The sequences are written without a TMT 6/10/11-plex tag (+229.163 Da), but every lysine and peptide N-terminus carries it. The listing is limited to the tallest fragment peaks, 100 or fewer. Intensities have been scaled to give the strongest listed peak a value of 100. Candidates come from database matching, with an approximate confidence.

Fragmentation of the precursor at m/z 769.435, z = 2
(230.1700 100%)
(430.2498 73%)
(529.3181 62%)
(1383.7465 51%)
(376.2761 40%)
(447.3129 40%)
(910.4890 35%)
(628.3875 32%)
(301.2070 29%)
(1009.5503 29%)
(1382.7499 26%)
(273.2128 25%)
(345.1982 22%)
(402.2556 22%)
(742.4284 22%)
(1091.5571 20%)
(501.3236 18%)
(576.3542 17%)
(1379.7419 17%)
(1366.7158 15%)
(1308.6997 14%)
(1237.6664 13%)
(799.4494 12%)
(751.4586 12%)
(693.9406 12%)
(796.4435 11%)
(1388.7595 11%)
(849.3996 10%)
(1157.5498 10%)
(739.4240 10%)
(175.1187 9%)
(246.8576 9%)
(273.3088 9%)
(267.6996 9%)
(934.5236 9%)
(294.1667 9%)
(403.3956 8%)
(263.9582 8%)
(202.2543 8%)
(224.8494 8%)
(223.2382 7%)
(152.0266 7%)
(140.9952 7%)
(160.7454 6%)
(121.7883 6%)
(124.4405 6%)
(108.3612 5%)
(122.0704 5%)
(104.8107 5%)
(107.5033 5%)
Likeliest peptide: AEVVNGYEAK
Probability: 0.99
Formula: C63[13C]8H114N14[15N]2O21 | Monoisotopic mass: 1536.8554 Da | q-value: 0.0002 | Residues the ladder does not order: none
Peaks accounted for: {"376.2761": "y1", "447.3129": "y2", "576.3542": "y3", "739.4240": "y4", "796.4435": "y5", "910.4890": "y6", "1009.5503": "y7", "1237.6664": "y9", "301.2070": "b1", "430.2498": "b2", "529.3181": "b3", "628.3875": "b4", "742.4284": "b5", "799.4494": "b6", "1091.5571": "b8", "273.2128": "a1", "402.2556": "a2", "501.3236": "a3", "230.1700": "intact tag"}

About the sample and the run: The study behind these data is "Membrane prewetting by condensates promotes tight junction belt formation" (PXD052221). Sample species: Canis lupus familiaris. The protease used was trypsin. Source instrument: Orbitrap Fusion Lumos.